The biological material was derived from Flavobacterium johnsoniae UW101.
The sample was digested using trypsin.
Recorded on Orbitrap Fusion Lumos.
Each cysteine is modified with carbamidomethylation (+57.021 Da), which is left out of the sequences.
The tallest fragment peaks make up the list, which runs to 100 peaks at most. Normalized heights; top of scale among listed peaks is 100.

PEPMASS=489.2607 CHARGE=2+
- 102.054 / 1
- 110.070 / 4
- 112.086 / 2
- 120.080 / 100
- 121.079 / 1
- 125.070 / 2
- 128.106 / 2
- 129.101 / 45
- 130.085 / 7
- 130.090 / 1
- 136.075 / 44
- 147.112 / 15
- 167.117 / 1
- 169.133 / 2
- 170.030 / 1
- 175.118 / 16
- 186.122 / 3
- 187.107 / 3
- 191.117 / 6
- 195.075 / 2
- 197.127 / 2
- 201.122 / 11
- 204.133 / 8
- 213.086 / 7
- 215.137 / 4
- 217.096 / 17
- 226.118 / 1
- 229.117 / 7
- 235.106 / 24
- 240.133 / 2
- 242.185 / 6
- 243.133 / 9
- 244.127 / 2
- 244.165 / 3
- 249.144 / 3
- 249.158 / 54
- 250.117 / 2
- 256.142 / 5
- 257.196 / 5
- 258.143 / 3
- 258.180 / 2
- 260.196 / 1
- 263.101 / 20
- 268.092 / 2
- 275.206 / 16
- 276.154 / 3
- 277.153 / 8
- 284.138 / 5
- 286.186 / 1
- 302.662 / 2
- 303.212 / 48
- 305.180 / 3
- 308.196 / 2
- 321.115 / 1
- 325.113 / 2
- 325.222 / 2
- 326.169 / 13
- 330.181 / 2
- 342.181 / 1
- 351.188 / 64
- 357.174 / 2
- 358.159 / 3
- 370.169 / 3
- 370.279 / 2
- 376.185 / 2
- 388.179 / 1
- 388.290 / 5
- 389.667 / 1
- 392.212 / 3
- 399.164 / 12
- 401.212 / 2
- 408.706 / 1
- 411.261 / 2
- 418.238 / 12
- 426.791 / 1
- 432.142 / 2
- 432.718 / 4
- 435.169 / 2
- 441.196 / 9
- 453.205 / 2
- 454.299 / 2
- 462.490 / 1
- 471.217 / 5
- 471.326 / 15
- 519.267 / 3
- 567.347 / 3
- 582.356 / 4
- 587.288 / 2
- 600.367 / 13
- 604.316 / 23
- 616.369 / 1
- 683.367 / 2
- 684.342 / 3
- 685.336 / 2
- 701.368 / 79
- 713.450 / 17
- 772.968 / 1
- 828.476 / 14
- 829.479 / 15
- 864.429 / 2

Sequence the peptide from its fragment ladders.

With m/z 489.2607 and charge 2+, the precursor has a neutral mass of 976.507 Da.

y ladder (C-terminus first), start = water + proton (19.018):
y1 175.118: +156.100 = R
y2 303.212: +128.094 = K
y3 418.238: +115.026 = D
y4 604.316: +186.078 = W
y5 701.368: +97.052 = P
y6 864.429: +163.061 = Y
The last y ion falls 113.09 short of MH+, which corresponds to L/I

Matched to LYPWDKR, 976.513 Da calc. Note that the steps do not separate L from I.

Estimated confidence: near certain, 99%
Ion assignments: 175.118 y1, 303.212 y2, 418.238 y3, 604.316 y4, 302.662 y4^2, 701.368 y5, 351.188 y5^2, 864.429 y6, 432.718 y6^2, 277.153 b2, 286.186 y2-17, 401.212 y3-17, 587.288 y4-17, 684.342 y5-17, 342.181 y5-18^2, 249.158 a2, 244.127 int DK, 256.142 int PW-28, 284.138 int PW, 399.164 int PWD, 112.086 immonium R-17, 136.075 immonium Y